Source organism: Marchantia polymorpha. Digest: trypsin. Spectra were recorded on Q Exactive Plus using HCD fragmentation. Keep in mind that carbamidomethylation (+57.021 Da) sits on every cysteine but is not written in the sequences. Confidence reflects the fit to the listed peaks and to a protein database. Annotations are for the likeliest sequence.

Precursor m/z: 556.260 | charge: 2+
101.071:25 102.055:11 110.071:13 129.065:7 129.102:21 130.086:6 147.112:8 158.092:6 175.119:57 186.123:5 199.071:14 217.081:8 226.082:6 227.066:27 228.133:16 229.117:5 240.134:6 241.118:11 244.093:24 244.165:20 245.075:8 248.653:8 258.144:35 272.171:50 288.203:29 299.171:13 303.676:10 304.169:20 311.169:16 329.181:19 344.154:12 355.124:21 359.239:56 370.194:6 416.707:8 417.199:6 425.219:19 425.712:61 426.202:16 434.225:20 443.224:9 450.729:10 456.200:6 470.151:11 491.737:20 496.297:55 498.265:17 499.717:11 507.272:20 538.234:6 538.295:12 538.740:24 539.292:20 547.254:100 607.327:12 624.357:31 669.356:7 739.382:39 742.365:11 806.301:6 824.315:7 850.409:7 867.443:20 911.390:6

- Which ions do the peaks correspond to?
  175.119 (y1+), 288.203 (y2+), 359.239 (y3+), 496.297 (y4+), 248.653 (y4++), 624.357 (y5+), 739.382 (y6+), 370.194 (y6++), 867.443 (y7+), 434.225 (y7++), 491.737 (y8++), 245.075 (b2+), 824.315 (b7+), 158.092 (y1-NH3+), 607.327 (y5-NH3+), 304.169 (y5-NH3++), 850.409 (y7-NH3+), 425.219 (y7-H2O++), 425.712 (y7-NH3++), 227.066 (b2-H2O+), 355.124 (b3-H2O+), 470.151 (b4-H2O+), 806.301 (b7-H2O+), 102.055 (a1+), 217.081 (a2+), 547.254 (parent-H2O++), 244.093 (internal DQ), 101.071 (imm. Q), 110.071 (imm. H)

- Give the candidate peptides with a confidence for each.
  * EDQDQHAIR - high, 99%